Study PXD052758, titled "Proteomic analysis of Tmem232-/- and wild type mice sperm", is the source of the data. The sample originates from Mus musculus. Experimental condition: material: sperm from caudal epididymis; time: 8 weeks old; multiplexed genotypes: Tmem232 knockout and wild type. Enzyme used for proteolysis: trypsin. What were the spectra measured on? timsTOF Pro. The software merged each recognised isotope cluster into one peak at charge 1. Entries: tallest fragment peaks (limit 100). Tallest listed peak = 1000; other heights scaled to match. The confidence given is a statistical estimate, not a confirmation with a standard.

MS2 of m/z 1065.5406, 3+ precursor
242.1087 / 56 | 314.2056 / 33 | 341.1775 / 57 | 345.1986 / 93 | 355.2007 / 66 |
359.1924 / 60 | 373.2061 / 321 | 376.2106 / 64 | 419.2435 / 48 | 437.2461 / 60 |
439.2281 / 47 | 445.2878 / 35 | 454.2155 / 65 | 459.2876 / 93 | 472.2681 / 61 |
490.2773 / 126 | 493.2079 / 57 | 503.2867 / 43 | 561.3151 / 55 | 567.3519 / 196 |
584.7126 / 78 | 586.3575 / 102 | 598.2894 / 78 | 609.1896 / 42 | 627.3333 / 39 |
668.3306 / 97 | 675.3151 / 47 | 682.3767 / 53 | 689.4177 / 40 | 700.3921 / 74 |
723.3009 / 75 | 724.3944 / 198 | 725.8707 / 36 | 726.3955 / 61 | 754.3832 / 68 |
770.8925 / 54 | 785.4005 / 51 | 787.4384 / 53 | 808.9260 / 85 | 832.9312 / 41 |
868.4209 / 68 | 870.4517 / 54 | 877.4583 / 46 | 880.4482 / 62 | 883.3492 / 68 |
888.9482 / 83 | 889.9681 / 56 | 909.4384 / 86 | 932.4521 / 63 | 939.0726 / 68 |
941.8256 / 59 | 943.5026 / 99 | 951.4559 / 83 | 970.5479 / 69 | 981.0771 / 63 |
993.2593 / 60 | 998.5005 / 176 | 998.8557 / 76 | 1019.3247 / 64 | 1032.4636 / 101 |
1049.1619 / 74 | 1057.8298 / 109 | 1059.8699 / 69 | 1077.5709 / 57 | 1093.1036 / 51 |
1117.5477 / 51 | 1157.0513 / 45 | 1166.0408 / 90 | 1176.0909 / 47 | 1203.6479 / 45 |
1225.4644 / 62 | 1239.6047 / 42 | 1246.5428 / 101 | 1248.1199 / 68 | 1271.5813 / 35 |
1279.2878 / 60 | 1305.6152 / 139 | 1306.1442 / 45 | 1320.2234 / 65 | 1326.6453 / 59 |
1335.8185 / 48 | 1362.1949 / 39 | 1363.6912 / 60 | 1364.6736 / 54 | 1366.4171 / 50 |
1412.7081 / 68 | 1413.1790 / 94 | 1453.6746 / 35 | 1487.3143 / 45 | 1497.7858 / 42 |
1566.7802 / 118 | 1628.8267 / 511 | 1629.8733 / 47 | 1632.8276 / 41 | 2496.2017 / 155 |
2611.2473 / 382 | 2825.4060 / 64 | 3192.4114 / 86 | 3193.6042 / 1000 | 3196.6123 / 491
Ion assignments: 419.2435 y3 +IMR, 490.2773 y4 +A, 627.3333 y5 +H, 724.3944 y6 +P, 1628.8267 y14, 1176.0909 y21++, 1248.1199 y23++ +SG, 1305.6152 y24++ +D, 373.2061 b4, 472.2681 b5 +V, 700.3921 b7 +LD, 1566.7802 b16, 1497.7858 y13-H2O, 1239.6047 y23-NH3++, 242.1087 b3-H2O, 355.2007 b4-H2O, 567.3519 b6-H2O, 682.3767 b7-H2O, 668.3306 b14-H2O++, 1059.8699 p-NH3+++
Best match: TTGIVLDSGDGVTHNVP[Oxidation]IYE[Dehydrated]GYALPHAIMR - 0.40
Observed mass: 3193.600 Da